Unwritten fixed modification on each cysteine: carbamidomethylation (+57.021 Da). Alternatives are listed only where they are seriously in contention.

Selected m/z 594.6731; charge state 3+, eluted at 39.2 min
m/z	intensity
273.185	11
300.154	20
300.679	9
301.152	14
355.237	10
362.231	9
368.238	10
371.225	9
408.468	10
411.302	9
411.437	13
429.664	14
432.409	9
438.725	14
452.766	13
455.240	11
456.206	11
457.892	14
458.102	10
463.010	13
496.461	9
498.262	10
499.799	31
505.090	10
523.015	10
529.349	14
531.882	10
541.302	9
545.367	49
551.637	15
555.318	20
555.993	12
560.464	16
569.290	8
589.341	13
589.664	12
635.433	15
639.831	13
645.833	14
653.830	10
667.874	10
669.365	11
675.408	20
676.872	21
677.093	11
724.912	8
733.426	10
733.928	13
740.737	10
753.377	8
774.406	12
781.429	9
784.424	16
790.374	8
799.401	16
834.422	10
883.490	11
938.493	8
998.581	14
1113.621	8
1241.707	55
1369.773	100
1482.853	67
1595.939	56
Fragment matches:
- y5, 545.37
- y5++, 273.19
- y9, 998.58
- y9++, 499.80
- y10, 1113.62
- y11, 1241.71
- y12, 1369.77
- y13, 1482.85
- y14, 1595.94
- b3, 300.15
- b5, 541.30
- b7, 784.42
- b9++, 498.26
- y12-NH3++, 676.87
- y13-NH3++, 733.43
- b12-H2O++, 645.83
- internal LIQ, 355.24
- y13-NH3++ isotope, 733.93
Suggested sequence: GELIQKDPNLEALITK
Confidence in the match: 0.99
Mods: none | Error: +2.2 ppm | Intensity explained: 49% | Bonds covered: 8 of 15 | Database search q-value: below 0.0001 | Protein: DUF2059 domain-containing protein (BruAb1_1016, Q57DB8) | Neutral mass: 1780.997 Da | Residues whose order the peaks leave open: G1-E2, P8-N9, L10-E11, A12-K16

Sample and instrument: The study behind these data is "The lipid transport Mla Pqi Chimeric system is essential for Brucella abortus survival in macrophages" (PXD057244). Material from Brucella abortus was analysed. Conditions of this sample: material: cell lysate; extract: Strep-tag affinity pull-down of MpcA (MagStrep XT beads). Digestion of the proteins employed trypsin. The measurements were made on timsTOF Pro.